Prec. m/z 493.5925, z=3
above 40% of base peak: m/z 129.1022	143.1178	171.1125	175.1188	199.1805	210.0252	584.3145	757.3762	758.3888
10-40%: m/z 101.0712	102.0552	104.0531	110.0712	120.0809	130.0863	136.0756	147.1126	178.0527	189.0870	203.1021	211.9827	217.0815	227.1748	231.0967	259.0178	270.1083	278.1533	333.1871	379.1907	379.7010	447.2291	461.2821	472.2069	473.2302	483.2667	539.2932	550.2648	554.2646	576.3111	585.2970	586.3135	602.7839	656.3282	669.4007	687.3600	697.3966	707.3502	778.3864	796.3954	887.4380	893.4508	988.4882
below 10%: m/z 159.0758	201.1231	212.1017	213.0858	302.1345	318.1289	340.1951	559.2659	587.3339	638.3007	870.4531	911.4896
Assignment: KQTDIPNKFEMK
Confidence in the match: 99%
Formula: C65H107N17O20S | Share of listed intensity explained: 25% | Backbone bonds with an ion: 6 of 11 | Protein match: E3 ubiquitin-protein ligase NEDD4 (Nedd4, P46935) | Residues: 522-533 | Measured neutral mass: 1477.756 Da | Residues whose order the peaks leave open: K1-D4, N7-K8, F9-E10
Explained peaks:
- y1-H2O, 129.1022
- y1, 147.1126
- b2-H2O++, 120.0809
- imm. M, 104.0531
- y1-NH3, 130.0863
- b5, 586.3135
- y7, 893.4508
- y4, 554.2646
- y2, 278.1533
- b6-H2O++, 333.1871
- b4, 473.2302
- imm. E, 102.0552
- y7++, 447.2291
- imm. Q, 101.0712
- y6, 796.3954
- y6-H2O, 778.3864
- b3-H2O, 340.1951

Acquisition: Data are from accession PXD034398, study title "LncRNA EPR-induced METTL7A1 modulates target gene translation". The sample is from Mus musculus. Protease used: trypsin. Measurements were performed with Q Exactive as the instrument.